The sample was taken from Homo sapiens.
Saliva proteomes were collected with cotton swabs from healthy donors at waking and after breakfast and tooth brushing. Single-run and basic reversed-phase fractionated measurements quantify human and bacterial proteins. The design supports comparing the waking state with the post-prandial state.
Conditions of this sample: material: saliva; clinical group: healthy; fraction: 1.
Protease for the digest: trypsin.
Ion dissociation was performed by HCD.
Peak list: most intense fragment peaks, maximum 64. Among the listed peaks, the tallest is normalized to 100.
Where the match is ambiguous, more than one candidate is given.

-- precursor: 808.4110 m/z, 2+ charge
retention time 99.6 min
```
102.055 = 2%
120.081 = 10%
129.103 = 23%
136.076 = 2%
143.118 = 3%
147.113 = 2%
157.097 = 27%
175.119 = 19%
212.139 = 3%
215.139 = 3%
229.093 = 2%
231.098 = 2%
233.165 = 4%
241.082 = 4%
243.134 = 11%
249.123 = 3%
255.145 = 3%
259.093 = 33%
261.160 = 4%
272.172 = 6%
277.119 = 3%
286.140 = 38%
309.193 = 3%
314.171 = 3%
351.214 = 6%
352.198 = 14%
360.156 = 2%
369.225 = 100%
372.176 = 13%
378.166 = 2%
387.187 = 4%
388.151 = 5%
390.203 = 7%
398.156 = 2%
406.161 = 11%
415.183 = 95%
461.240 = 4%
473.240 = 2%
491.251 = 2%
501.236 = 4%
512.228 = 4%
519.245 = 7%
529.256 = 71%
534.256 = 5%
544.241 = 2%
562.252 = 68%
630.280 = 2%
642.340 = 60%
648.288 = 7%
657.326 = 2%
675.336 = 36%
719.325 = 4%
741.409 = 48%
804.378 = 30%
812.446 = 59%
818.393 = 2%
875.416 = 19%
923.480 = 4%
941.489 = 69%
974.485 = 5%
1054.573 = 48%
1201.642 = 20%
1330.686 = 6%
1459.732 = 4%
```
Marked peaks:
102.055 → imm(E)
120.081 → imm(F)
129.103 → a1
157.097 → b1
175.119 → y1
215.139 → internal LE-CO
231.098 → internal EE-CO
233.165 → internal FL-CO
241.082 → internal EE-H2O
243.134 → internal LE
249.123 → internal EF-CO
255.145 → y2-NH3
259.093 → internal EE
261.160 → internal FL
272.172 → y2
277.119 → internal EF
286.140 → b2
314.171 → internal LEA
351.214 → y3-H2O
352.198 → y3-NH3
369.225 → y3
387.187 → a3
388.151 → internal EEF-H2O
390.203 → internal EFL
406.161 → internal EEF
415.183 → b3
461.240 → internal FLEA
512.228 → y4-NH3
519.245 → internal EEFL
529.256 → y4
534.256 → a4
544.241 → b4-H2O
562.252 → b4
642.340 → y5
657.326 → b5-H2O
675.336 → b5
741.409 → y6
804.378 → b6
812.446 → y7
875.416 → b7
923.480 → y8-H2O
941.489 → y8
974.485 → b8
1054.573 → y9
1201.642 → y10
1330.686 → y11
1459.732 → y12
Ranked matches:
1) (+43.01)-IEEFLEAVLC(+57.02)PPR	near certain, 99%
Modifications: carbamylation on the N-terminus and carbamidomethylation on C10
Mass error: -0.1 ppm
Protein: Chloride intracellular channel protein 1 (CLIC1, O00299)
Taxon: Homo sapiens
Observed mass: 1614.807 Da
Order not shown by the fragments: none